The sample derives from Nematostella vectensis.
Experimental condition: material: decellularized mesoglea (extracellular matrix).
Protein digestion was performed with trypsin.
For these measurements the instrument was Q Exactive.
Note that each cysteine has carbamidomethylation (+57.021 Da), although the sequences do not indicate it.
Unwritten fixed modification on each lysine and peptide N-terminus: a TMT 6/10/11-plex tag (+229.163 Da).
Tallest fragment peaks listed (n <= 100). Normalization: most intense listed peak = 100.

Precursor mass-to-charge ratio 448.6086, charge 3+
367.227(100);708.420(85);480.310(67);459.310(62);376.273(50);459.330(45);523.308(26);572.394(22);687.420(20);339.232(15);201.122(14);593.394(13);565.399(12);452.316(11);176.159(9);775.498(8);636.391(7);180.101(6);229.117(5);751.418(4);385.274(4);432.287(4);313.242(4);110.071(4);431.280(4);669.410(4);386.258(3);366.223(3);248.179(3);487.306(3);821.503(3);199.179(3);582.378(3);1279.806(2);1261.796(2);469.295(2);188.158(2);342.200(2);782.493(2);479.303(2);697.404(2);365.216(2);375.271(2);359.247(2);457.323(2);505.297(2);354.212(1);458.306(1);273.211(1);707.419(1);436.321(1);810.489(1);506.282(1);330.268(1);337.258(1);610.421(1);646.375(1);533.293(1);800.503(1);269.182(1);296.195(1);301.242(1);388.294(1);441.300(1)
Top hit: HLLDLM[Oxidation]K 0.99
Modified residues: oxidation on M6
Molecular formula: C55[13C]8H108N12[15N]2O15S
Intensity explained: 79%
Cleavages seen: 6 of 6
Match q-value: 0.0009
Protein: Laminin subunit gamma-1 (NEMVEDRAFT_v1g119462, A7SIF3)
Protein positions: 1127-1133
Ion assignments: 110.071 -> imm H, 201.122 -> internal-LD-CO, 229.117 -> internal-LD, 339.232 -> a1, 342.200 -> internal-LLD, 359.247 -> y1-NH3, 367.227 -> b1, 376.273 -> y1, 452.316 -> a2, 459.310 -> y2-CH4SO, 480.310 -> b2, 505.297 -> y2-H2O, 506.282 -> y2-NH3, 523.308 -> y2, 565.399 -> a3, 572.394 -> y3-CH4SO, 593.394 -> b3, 636.391 -> y3, 687.420 -> y4-CH4SO, 708.420 -> b4, 751.418 -> y4, 800.503 -> y5-CH4SO, 821.503 -> b5